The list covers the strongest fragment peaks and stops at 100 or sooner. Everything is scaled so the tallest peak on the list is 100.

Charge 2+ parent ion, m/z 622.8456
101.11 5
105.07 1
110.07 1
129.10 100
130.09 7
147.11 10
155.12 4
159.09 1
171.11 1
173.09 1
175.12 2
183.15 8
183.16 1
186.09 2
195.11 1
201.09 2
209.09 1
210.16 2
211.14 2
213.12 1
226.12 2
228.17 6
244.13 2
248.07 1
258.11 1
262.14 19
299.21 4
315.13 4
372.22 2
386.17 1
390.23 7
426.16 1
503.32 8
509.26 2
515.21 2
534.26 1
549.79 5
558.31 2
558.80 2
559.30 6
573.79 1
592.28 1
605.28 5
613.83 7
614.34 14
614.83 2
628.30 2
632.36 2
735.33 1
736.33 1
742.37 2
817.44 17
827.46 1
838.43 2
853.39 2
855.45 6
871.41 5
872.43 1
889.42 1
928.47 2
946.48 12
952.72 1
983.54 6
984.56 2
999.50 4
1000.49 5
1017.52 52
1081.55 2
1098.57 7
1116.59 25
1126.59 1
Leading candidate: KVAEGQELKDK
ID confidence: near certain
PTMs: none | Formula: C53H93N15O19 | Protein's organism: Homo sapiens
Identified fragments:
101.11,a1
129.10,y1-H2O
130.09,y1-NH3
147.11,y1
171.11,internal VA
173.09,internal AE-CO
186.09,internal GQ
201.09,internal AE
210.16,b2-H2O
211.14,b2-NH3
228.17,b2
244.13,y2-H2O
258.11,internal QE
262.14,y2
299.21,b3
315.13,internal EGQ
372.22,y3-H2O
386.17,internal AEGQ
390.23,y3
503.32,y4
509.26,y9++
549.79,b10++
558.80,y10++
613.83,p-H2O++
614.34,p-NH3++
632.36,y5
742.37,b7
817.44,y7
827.46,a8
838.43,b8-NH3
855.45,b8
928.47,y8-H2O
946.48,y8
999.50,y9-H2O
1000.49,y9-NH3
1017.52,y9
1081.55,b10-NH3
1098.57,b10
1116.59,y10

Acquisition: The sample was obtained from Homo sapiens. Sample details: material: cell line; strain: PEO4. Peptides were generated by digestion with trypsin. Ion dissociation was performed by HCD.